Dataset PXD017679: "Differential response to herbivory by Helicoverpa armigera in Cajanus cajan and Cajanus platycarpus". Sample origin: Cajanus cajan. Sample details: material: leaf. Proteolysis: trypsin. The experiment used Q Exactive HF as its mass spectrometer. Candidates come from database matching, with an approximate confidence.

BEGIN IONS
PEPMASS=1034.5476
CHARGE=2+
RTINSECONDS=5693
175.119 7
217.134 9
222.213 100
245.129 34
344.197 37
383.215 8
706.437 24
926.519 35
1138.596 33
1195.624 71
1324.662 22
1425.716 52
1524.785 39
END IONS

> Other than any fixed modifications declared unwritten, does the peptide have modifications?
The answer is no.

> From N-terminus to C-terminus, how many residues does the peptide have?
A total of 19 residues.

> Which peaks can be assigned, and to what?
y1 +R = 175.119; y3 +HA = 383.215; y6 +PLI = 706.437; y8 +GY = 926.519; y10 +PD = 1138.596; y11 +G = 1195.624; y12 +E = 1324.662; y13 +T = 1425.716; y14 +V = 1524.785; internal PF-CO = 217.134; internal PF = 245.129; internal PFV = 344.197

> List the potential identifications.
* SLPFVVTEGPDGYPLIHAR | 99%

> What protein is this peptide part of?
97 kDa heat shock protein (KK1_031484, A0A151RWH6), residues 86 to 104.

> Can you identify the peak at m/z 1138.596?
The peak at m/z 1138.596 is the ion y10, which here means the last 10 residues (PDGYPLIHAR), charge 1+.

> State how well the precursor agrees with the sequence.
The error is +0.8 ppm relative to the theoretical m/z of 1034.5467.

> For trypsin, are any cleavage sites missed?
No.